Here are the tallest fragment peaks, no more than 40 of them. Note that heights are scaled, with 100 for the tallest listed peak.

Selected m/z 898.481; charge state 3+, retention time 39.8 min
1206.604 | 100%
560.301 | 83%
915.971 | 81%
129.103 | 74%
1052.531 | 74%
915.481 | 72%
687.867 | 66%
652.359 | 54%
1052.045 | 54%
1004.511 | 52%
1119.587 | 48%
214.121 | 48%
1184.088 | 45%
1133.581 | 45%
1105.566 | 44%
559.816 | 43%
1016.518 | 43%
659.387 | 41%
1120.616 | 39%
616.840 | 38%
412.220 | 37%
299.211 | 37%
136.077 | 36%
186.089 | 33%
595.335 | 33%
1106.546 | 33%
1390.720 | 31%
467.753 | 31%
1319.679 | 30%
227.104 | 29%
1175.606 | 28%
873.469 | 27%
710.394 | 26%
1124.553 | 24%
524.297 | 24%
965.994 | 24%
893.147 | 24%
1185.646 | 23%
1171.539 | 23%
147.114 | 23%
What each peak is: 147.114 (y(1)), 659.387 (y(6)), 873.469 (y(8)), 1004.511 (y(9)), 1105.566 (y(10)), 1206.604 (y(11)), 1319.679 (y(12)), 1390.720 (y(13)), 186.089 (b(2)), 710.394 (b(7)), 1119.587 (b(12)), 560.301 (b(12)^2), 616.840 (b(13)^2), 652.359 (b(14)^2), 687.867 (b(15)^2), 129.103 (y(1)-H2O), 412.220 (int(PGEK))
Proposed peptides:
  GQPGEKIPPGSAIAAITTMDVQELAAK (prob. 90%)
PTMs: none
Formula: C117H197N31O39S
Intensity explained: 47%
Bonds covered: 12 of 26
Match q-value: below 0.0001
Order taken from the database: G1-Q2, P3-I7, P8-A12, D20-V21, Q22-A26

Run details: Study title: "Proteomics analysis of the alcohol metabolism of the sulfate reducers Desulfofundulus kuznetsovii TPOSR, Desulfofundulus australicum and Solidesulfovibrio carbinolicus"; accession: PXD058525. Label-free proteomics of sulfate-reducing bacteria grown on different alcohols as electron donors, with lactate as a non-alcohol control, to identify the alcohol dehydrogenases and aldehyde oxidoreductases used. Desulfofundulus kuznetsovii TPOSR was grown on methanol, ethanol, propanediols, butanol, pentanol and heptanol, with and without cobalt and vitamin B12. Desulfofundulus australicum and Solidesulfovibrio carbinolicus were grown on methanol, ethanol and lactate, in biological triplicates. The proteins underwent trypsin digestion. Instrument: Orbitrap Exploris 480 (fragmentation by HCD).